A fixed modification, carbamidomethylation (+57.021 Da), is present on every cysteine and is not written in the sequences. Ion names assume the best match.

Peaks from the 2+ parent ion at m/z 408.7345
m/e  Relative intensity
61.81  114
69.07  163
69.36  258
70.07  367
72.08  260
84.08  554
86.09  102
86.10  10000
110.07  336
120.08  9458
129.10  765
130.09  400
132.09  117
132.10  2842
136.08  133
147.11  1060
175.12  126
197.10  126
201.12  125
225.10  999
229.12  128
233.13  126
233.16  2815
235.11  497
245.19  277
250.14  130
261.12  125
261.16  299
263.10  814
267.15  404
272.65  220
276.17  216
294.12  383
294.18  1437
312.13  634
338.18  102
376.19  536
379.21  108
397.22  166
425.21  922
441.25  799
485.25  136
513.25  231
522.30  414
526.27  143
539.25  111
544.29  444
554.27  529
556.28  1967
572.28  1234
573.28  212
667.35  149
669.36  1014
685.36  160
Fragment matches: 132.10 is y(1) +I; 245.19 is y(2) +L; 225.10 is b(2) +SH; 312.13 is b(3) +S; 425.21 is b(4) +I; 572.28 is b(5) +F; 685.36 is b(6) +L; 294.12 is b(3)-H2O; 554.27 is b(5)-H2O; 197.10 is a(2); 397.22 is a(4); 544.29 is a(5); 201.12 is SI internal; 233.16 is IF-CO internal; 261.16 is IF internal; 338.18 is HSI internal; 485.25 is HSIF internal; 86.10 is imm L/I; 110.07 is imm H; 120.08 is imm F
Rank 1: SHSIFLI, highly likely
PTMs: none
Formula: C39H61N9O10
Theoretical neutral mass: 815.4541 Da
Mass error: +0.4 ppm
Explained intensity: 69%
Bond coverage: 5 of 6
Specificity: one end was not made by the enzyme

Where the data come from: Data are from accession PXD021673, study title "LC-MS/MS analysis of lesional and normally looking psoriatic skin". Sampled organism(s): Homo sapiens. Recorded for this sample: material: healthy skin; clinical group: healthy volunteer. The peptides come from proteins digested with trypsin. Instrument and fragmentation method: Q Exactive, HCD.